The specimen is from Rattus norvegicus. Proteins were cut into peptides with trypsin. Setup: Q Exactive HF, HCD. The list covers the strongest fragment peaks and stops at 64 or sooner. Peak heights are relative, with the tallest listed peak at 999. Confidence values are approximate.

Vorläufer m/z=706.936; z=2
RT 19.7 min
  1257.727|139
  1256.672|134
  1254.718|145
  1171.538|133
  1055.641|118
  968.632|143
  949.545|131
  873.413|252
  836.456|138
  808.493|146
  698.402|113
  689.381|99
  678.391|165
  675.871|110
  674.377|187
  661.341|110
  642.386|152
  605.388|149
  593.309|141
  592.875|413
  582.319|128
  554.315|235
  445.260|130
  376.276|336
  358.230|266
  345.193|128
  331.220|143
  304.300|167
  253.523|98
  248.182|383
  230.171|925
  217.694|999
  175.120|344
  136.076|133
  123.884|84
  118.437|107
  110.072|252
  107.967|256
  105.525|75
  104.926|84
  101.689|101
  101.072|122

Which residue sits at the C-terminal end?
Lysine, symbol K.

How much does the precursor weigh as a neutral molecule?
The expression (m/z − 1.00728) × 2 evaluates to 1411.857 Da.

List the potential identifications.
[+229.1629]-QSHLLTQK[+229.1629]
Conf.: 0.95

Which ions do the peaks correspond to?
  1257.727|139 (n/a)
  1256.672|134 (n/a)
  1254.718|145 (n/a)
  1171.538|133 (n/a)
  1055.641|118 (y7)
  968.632|143 (n/a)
  949.545|131 (n/a)
  873.413|252 (n/a)
  836.456|138 (n/a)
  808.493|146 (b5)
  698.402|113 (n/a)
  689.381|99 (n/a)
  678.391|165 (n/a)
  675.871|110 (n/a)
  674.377|187 (n/a)
  661.341|110 (n/a)
  642.386|152 (n/a)
  605.388|149 (y3)
  593.309|141 (n/a)
  592.875|413 (n/a)
  582.319|128 (b3)
  554.315|235 (a3)
  445.260|130 (b2)
  376.276|336 (y1)
  358.230|266 (b1)
  345.193|128 (n/a)
  331.220|143 (n/a)
  304.300|167 (n/a)
  253.523|98 (n/a)
  248.182|383 (n/a)
  230.171|925 (intact tag)
  217.694|999 (n/a)
  175.120|344 (n/a)
  136.076|133 (n/a)
  123.884|84 (n/a)
  118.437|107 (n/a)
  110.072|252 (imm. H)
  107.967|256 (n/a)
  105.525|75 (n/a)
  104.926|84 (n/a)
  101.689|101 (n/a)
  101.072|122 (imm. Q)

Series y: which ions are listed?
y1, y3 and y7.

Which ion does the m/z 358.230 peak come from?
Ion b1 is the peak at m/z 358.230: the first residue (Q), charge 1+.

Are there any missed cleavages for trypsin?
No missed cleavages.

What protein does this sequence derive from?
5-formyltetrahydrofolate cyclo-ligase (Mthfs, A0ABK0LXC0), residues 32 to 39.